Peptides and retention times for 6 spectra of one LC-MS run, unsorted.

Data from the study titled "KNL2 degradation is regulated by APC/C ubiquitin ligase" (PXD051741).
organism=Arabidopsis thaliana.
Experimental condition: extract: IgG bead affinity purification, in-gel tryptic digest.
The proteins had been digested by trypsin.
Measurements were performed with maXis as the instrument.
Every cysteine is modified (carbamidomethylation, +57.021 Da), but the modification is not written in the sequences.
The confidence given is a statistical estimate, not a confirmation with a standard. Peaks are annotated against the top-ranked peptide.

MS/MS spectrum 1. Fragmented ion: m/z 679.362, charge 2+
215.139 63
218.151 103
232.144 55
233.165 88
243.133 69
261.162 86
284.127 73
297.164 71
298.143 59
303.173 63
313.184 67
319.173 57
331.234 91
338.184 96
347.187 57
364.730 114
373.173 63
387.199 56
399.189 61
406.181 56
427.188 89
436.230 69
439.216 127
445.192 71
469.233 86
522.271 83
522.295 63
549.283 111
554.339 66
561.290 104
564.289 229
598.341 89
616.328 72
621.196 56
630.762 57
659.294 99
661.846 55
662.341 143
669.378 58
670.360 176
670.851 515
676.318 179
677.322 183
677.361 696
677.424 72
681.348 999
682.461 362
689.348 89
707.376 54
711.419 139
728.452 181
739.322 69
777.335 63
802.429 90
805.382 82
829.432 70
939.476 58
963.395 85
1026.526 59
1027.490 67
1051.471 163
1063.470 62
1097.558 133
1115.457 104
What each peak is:
- y2 +AK, 218.15
- y3 +I, 331.23
- y5 +N[Deamidated]D, 561.29
- y6 +Q, 689.35
- y7 +I, 802.43
- y8 +H, 939.48
- y9 +S, 1026.53
- y10 +A, 1097.56
- y10++, 549.28
- b2 +FI, 261.16
- b6, 669.38
- b9 +QN[Deamidated]D, 1027.49
- a2, 233.17
- precursor-H2O++, 670.36
- precursor-NH3++, 670.85
- SHI internal, 338.18
ID: FIASHIQN[Deamidated]DIAK
Confidence: 0.95
tR = 28.9 min

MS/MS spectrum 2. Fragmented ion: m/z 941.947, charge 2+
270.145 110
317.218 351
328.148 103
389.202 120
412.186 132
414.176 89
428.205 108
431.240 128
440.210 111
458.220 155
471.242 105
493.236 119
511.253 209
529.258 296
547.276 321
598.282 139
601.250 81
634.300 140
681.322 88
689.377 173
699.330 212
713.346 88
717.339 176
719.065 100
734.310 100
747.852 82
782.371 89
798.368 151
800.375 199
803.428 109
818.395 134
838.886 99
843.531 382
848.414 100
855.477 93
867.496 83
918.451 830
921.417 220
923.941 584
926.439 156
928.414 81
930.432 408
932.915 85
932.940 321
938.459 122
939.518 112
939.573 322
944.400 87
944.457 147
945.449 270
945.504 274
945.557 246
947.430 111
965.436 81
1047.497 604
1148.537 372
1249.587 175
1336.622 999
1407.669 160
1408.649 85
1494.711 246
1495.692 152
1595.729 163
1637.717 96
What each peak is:
- y3 +AVK, 317.22
- y7, 689.38
- y8 +N, 803.43
- y9 +N[Deamidated], 918.45
- y10 +E, 1047.50
- y11 +T, 1148.54
- y12 +T, 1249.59
- y13 +S, 1336.62
- y14 +A, 1407.67
- y15 +S, 1494.71
- y15++, 747.85
- y16 +T, 1595.73
- y16++, 798.37
- b4, 389.20
- b6 +SA, 547.28
- b7 +S, 634.30
- b10 +TTE, 965.44
- b17, 1637.72
- y17-H2O++, 838.89
- b3-H2O, 270.15
- b5-H2O, 458.22
- b6-H2O, 529.26
- b8-H2O, 717.34
- b9-H2O, 818.40
- b10-H2O, 947.43
- precursor-H2O++, 932.94
ID: STVTSASTTEN[Deamidated]NDGTVAVK
Confidence: 0.85
Not ruled out: STVTSASTTENN[Deamidated]DGTVAVK (0.15)
The site of the modification is ambiguous.
tR = 26.5 min

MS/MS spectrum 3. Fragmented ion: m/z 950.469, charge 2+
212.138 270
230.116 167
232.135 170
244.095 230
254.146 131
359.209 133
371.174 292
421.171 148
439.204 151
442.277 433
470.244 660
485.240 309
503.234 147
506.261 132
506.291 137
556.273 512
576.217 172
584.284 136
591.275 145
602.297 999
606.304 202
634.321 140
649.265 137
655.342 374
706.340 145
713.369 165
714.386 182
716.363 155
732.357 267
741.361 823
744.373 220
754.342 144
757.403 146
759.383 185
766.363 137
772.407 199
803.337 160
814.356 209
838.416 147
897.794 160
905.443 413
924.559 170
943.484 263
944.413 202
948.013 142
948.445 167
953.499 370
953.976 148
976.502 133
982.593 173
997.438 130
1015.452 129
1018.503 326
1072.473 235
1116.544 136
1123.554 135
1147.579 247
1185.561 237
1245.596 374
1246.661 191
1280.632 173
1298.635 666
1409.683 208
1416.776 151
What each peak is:
- y5, 602.30
- y11, 1245.60
- b2 +DQ, 244.10
- b4 +IQ, 485.24
- b5 +A, 556.27
- b6 +V, 655.34
- b8 +CE, 944.41
- b9 +A, 1015.45
- b10 +G, 1072.47
- b11 +L, 1185.56
- b12 +I, 1298.64
- b9-H2O, 997.44
- b12-H2O, 1280.63
- ICP internal, 371.17
- CPLV internal, 470.24
ID: DQIQAVCEAGLICPLVN
Confidence: 0.99
tR = 70.9 min

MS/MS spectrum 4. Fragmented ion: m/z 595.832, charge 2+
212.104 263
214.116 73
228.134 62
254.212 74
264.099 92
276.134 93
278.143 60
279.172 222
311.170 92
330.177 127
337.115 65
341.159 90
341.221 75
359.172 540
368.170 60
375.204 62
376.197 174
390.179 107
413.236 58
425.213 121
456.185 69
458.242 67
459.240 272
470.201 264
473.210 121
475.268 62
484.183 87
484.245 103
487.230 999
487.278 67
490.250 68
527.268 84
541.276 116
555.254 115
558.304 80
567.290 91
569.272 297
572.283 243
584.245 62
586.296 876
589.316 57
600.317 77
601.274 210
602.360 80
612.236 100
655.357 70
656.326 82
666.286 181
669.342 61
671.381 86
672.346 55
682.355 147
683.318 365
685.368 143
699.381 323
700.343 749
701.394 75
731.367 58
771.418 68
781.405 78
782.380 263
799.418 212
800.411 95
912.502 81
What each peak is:
- y2 +LF, 279.17
- b2 +VN, 214.12
- b3 +P, 311.17
- b4 +N, 425.21
- b5 +F, 572.28
- b6 +Q, 700.34
- b7 +V, 799.42
- b8 +L, 912.50
- y5-NH3, 602.36
- b5-NH3, 555.25
- b6-NH3, 683.32
- b7-H2O, 781.41
- b7-NH3, 782.38
- a6, 672.35
- a7, 771.42
- QVL internal, 341.22
- PNF internal, 359.17
- FQV internal, 375.20
- NFQ internal, 390.18
- PNFQ internal, 487.23
- PNFQV internal, 586.30
- PNFQVL internal, 699.38
ID: VNPNFQVLLF
Confidence: 0.99
tR = 73.0 min

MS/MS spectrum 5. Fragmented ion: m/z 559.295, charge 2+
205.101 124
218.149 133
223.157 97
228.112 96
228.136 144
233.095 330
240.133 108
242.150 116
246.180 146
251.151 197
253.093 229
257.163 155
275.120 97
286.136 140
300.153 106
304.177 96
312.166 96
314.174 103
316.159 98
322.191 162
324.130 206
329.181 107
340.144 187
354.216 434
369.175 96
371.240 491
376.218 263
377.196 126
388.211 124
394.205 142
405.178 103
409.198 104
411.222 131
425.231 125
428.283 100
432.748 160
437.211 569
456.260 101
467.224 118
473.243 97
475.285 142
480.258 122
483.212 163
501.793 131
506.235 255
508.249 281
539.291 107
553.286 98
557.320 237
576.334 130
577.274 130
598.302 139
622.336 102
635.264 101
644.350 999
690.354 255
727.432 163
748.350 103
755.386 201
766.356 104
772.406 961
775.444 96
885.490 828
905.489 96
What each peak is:
- y3 +PVR, 371.24
- y4 +W, 557.32
- y5 +S, 644.35
- y6 +Q, 772.41
- y7 +L, 885.49
- b2 +TM, 233.10
- y2-NH3, 257.16
- y3-NH3, 354.22
- y6-NH3, 755.39
- a2, 205.10
- LQS internal, 329.18
ID: TMLQSWPVR
Confidence: 0.99
tR = 41.0 min

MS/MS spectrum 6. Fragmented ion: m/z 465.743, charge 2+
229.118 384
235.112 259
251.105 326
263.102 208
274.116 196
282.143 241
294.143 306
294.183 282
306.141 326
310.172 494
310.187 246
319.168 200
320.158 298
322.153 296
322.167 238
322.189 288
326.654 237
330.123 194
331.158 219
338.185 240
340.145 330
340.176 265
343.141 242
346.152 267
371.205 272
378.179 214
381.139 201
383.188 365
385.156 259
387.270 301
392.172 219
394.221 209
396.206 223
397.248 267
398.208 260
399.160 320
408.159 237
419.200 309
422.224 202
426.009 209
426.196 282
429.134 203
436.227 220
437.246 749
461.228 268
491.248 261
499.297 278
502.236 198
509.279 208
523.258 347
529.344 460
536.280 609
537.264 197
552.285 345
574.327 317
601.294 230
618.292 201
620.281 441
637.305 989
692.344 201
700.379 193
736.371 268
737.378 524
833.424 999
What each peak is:
- y3 +FNR, 436.23
- y4 +S, 523.26
- y5 +N, 637.31
- y6 +V, 736.37
- y7 +P, 833.42
- b3 +PPV, 294.18
- y3-NH3, 419.20
- y5-NH3, 620.28
ID: PPVNSFNR
Confidence: 0.99
tR = 31.8 min